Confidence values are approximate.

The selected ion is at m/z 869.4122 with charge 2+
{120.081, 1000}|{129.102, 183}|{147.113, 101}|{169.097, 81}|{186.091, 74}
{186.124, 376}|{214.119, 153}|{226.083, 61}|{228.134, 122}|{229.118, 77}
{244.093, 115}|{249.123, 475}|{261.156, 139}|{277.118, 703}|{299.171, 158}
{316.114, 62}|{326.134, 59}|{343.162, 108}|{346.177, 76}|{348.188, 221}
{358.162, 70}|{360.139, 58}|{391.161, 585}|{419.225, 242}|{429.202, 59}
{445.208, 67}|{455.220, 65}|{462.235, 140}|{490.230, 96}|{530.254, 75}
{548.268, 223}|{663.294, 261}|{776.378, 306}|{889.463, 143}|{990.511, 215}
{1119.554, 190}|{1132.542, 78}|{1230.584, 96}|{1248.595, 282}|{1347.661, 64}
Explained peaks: immonium F = 120.081 | y1-H2O = 129.102 | y1 = 147.113 | internal NV-CO = 186.124 | internal NV = 214.119 | internal EN-H2O = 226.083 | internal VE = 229.118 | internal EN = 244.093 | a2 = 249.123 | y2 = 261.156 | b2 = 277.118 | internal DEA = 316.114 | internal ENV = 343.162 | y3 = 348.188 | internal VEE = 358.162 | internal EET = 360.139 | b3 = 391.161 | y4 = 419.225 | internal LDEA = 429.202 | a4 = 462.235 | b4 = 490.230 | y5-H2O = 530.254 | y5 = 548.268 | y6 = 663.294 | y7 = 776.378 | y8 = 889.463 | y9 = 990.511 | y10 = 1119.554 | y11-H2O = 1230.584 | y11 = 1248.595 | y12 = 1347.661
First choice: FENVEETILDEASNK
P(correct): 99%
Elemental formula: C74H116N18O30
Calculated mass: 1736.8105 Da
Protein's organism: Spodoptera frugiperda
Observed mass: 1736.810 Da
Residues whose order the peaks leave open: F1-E2

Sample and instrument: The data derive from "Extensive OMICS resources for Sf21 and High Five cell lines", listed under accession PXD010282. The study covers Spodoptera frugiperda and Trichoplusia ni. The sample: strain: Sf21; material: cells; extract: tryptic peptides, high pH reversed-phase prefractionated; method: MaxQuant Andromeda peak list, HCD FTMS. The protein sample was treated with trypsin for digestion. Fragment peaks have been charge-reduced to 1+ wherever their charge could be determined.